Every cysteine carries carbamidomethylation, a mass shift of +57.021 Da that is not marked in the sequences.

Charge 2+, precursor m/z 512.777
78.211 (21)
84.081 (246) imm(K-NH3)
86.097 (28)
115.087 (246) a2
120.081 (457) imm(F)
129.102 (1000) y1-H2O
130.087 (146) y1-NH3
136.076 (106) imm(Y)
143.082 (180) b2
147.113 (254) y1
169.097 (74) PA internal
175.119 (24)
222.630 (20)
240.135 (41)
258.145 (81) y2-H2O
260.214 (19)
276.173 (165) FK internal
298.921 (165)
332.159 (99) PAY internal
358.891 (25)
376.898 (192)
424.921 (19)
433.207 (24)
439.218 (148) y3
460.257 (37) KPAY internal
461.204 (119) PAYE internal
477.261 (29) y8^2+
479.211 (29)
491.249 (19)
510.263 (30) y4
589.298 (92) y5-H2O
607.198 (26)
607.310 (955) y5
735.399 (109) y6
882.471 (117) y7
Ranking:
1) AAFKPAYEK | 99%
Intensity explained: 88%; Backbone bonds with an ion: 7 of 8; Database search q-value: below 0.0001; Source protein: 5-methyltetrahydropteroyltriglutamate--homocysteine S-methyltransferase (BJF96_g7492, A0A2J8FR33); Taxon: Verticillium dahliae

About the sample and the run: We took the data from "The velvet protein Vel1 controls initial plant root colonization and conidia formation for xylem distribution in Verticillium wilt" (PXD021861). Derived from Verticillium dahliae JR2. Sample conditions: strain: JR2; material: mycelium; medium: potato dextrose medium; time: 72 h growth; extract: GFP-Trap affinity pull-down. Digestion protease: trypsin. These spectra were measured on Q Exactive HF. Processing: isotope clusters collapsed and converted to charge 1; other peaks left as measured.